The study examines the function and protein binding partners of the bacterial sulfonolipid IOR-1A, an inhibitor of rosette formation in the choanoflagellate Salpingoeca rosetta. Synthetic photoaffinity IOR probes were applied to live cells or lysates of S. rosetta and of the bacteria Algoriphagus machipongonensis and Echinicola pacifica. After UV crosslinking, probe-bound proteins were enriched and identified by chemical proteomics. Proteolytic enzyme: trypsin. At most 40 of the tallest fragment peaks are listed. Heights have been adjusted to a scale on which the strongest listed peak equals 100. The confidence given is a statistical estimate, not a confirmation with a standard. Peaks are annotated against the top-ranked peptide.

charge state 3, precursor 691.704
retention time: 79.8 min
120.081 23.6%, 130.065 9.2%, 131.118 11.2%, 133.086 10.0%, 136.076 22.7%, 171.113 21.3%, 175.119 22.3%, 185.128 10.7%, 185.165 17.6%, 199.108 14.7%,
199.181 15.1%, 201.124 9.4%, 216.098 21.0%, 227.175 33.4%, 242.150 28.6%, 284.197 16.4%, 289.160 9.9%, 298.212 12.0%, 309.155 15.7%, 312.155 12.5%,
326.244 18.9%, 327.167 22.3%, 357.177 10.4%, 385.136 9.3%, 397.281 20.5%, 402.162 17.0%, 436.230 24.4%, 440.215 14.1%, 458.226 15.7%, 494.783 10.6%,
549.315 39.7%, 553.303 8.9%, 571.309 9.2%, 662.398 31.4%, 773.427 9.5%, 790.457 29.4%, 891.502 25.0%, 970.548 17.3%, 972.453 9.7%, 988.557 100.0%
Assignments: 175.119 -> y1, 289.160 -> y2, 436.230 -> y3, 549.315 -> y4, 662.398 -> y5, 790.457 -> y6, 891.502 -> y7, 988.557 -> y8, 494.783 -> y8^2, 242.150 -> b2, 357.177 -> b3, 458.226 -> b4, 571.309 -> b5, 773.427 -> y6-17, 970.548 -> y8-18, 440.215 -> b4-18, 553.303 -> b5-18, 171.113 -> internal PT-28, 199.108 -> internal PT, 199.181 -> internal IL-28, 201.124 -> internal IS, 216.098 -> internal SQ, 227.175 -> internal IL, 309.155 -> internal PTQ-18, 327.167 -> internal PTQ, 402.162 -> internal SQAD, 120.081 -> imm(F)
Likeliest peptide: LQDTISQADIPTQILFNR
Chance of being right: 0.99
Mods: none; Calculated mass: 2072.0902 Da; Matched intensity: 77%; Bonds covered: 12 of 17; Species: Salpingoeca rosetta